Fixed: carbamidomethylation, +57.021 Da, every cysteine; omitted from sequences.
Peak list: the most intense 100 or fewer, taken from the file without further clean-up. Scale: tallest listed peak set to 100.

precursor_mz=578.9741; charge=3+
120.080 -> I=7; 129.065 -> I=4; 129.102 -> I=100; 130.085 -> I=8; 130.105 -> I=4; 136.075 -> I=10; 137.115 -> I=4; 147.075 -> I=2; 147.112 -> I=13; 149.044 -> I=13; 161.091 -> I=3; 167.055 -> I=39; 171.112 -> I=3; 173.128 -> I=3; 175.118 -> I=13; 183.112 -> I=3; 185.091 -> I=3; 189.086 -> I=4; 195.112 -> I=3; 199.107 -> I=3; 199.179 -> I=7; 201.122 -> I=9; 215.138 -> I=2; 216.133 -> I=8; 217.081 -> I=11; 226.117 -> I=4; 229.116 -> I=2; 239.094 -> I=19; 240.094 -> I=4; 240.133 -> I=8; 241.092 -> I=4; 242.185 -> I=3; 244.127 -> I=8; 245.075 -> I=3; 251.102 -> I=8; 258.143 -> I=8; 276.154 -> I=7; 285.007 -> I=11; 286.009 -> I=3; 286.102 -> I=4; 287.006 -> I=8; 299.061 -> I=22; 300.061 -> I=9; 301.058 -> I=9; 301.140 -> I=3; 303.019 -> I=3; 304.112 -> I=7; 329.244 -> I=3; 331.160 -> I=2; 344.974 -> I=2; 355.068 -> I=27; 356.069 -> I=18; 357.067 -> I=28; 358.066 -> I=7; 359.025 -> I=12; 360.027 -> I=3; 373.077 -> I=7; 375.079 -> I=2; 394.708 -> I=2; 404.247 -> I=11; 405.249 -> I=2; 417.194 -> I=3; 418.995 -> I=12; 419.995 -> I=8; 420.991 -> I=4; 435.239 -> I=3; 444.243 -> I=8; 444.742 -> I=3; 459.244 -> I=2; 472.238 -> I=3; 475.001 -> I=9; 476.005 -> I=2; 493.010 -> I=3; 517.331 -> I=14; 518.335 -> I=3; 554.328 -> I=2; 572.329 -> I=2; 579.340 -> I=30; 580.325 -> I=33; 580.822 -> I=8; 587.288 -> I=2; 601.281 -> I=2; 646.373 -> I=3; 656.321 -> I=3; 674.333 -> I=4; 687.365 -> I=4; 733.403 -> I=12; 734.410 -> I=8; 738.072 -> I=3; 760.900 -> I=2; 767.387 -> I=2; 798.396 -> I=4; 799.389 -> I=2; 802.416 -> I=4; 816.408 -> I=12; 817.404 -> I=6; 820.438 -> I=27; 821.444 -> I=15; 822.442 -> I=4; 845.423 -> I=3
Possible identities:
  SKDKLDQ(deam)VSSEIKEK (prob. 0.99)
Modifications: deamidation on Q7
Elemental formula: C73H127N19O29
Calculated mass: 1733.9047 Da
From protein: Very-long-chain 3-oxoacyl-CoA reductase (HSD17B12, Q53GQ0)
Position in protein: 83-97
Measured neutral mass: 1733.900 Da
Ions assigned: y1 at 147.112, y2 at 276.154, y3 at 404.247, y4 at 517.331, y5 at 646.373, y6 at 733.403, y7 at 820.438, b2 at 216.133, b3 at 331.160, b5 at 572.329, b6 at 687.365, b7 at 816.408, y1-H2O at 129.102, y1-NH3 at 130.085, y2-H2O at 258.143, y7-H2O at 802.416, b2-NH3 at 199.107, b5-H2O at 554.328, b7-H2O at 798.396, b11-NH3^2+ at 601.281, int SSE-H2O at 286.102, int SSE at 304.112, int SSEI at 417.194, int DKLD at 472.238, y1-H2O 13C at 130.105, y3 13C at 405.249, y4 13C at 518.335, y6 13C at 734.410, y7 13C at 821.444, y7 13C2 at 822.442

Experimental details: The sample material stems from Homo sapiens. Recorded for this sample: strain: HEK293; material: NOX4 co-immunoprecipitate from cell lysate; treatment: bait: anti-NOX4 antibody; mixed: NOX4 overexpressing versus control HEK293 cells; fraction: gel slice 04. Enzyme: trypsin. Precursors were fragmented using HCD.